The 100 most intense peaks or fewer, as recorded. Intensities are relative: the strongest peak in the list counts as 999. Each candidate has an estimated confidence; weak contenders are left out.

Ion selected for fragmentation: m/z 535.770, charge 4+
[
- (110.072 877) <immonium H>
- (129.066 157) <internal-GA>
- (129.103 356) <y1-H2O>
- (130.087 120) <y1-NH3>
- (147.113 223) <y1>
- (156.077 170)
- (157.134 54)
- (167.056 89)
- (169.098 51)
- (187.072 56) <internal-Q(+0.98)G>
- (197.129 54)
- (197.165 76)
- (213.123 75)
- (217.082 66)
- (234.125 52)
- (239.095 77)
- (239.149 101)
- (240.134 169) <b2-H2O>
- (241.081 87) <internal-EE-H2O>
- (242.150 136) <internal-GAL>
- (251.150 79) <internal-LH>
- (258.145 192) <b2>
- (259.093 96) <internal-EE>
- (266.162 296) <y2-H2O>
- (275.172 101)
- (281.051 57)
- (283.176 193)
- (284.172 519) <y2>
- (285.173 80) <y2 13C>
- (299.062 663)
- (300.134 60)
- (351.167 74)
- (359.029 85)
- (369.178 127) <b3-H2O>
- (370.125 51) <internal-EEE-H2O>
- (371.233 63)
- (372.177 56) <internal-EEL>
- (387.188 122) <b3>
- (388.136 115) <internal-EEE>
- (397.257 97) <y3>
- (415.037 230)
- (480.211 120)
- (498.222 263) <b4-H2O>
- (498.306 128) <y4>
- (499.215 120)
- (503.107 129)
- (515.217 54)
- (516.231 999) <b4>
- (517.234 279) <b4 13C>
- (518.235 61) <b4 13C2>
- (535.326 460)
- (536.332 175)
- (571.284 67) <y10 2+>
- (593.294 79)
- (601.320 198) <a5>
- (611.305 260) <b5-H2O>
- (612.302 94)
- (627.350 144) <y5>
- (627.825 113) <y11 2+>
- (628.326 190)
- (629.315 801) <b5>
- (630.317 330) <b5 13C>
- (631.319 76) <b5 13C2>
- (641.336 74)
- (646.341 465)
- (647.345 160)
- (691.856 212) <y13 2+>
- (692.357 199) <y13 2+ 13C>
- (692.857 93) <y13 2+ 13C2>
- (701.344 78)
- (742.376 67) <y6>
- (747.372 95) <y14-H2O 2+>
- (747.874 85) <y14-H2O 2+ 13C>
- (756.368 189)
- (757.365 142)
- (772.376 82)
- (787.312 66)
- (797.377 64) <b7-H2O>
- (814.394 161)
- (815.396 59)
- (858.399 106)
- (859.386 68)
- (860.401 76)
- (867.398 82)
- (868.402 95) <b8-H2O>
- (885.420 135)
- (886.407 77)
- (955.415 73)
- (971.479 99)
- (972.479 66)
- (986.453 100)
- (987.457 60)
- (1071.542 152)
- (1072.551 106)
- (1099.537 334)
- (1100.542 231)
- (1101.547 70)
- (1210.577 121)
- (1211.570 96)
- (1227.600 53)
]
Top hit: KEEELQ(+0.98)GALARGDDETLHK
Estimated probability: 0.60
Other possibilities: KEEELQGALARGDDETLHK at M+1 - 0.35
Protein: Myosin-10 (MYH10, P35580)
Precursor neutral mass: 2139.051 Da

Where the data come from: Organism: Homo sapiens. Sample details: strain: HEK293T; material: cells; method: Q Exactive, data-dependent MS/MS. The peptides result from digestion with trypsin. The method of fragmentation was HCD.